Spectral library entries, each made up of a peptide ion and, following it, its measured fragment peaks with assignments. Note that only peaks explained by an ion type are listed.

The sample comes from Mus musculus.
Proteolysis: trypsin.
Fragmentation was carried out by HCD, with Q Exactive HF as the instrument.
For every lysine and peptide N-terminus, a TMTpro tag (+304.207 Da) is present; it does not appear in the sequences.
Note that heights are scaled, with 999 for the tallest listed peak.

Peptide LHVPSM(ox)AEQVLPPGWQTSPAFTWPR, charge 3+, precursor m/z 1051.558
159.092;166 immonium W
255.147;70 y2-NH3
272.173;67 y2
418.306;226 b1
438.215;93 internal-PPGW
458.253;64 y3
527.370;77 a2
528.799;152 b7++
532.211;65 internal-PSM(ox)AE
555.365;890 b2
593.321;326 b8++
626.439;278 a3
654.435;999 b3
657.352;740 b9++
660.269;161 internal-PSM(ox)AEQ
814.409;448 y14++
814.909;703 y14++ isotope
874.463;245 y7
961.493;214 y8
1062.543;151 y9
1190.598;78 y10
1433.710;125 y12
1530.751;156 y13
1531.756;190 y13 isotope
1610.799;71 y14-NH3
1627.808;554 y14
1628.814;606 y14 isotope
Estimated probability: 99%

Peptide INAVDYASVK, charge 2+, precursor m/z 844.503
305.216;675 intact tag
390.305;261 a1
418.300;729 b1
451.322;999 y1
532.344;292 b2
550.390;358 y2
603.382;641 b3
637.424;629 y3
702.452;220 b4
817.478;734 b5
980.539;289 b6
986.554;241 y6
1051.579;353 b7
Estimated probability: 99%

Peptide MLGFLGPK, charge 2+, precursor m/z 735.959
305.216;144 intact tag
408.262;163 a1
436.257;806 b1
451.322;142 y1
548.376;590 y2
549.343;334 b2
605.399;999 y3
606.364;474 b3
718.483;193 y4
725.439;422 a4
753.434;785 b4
865.554;126 y5
866.518;365 b5
923.540;463 b6
1035.656;134 y7
Estimated probability: 99%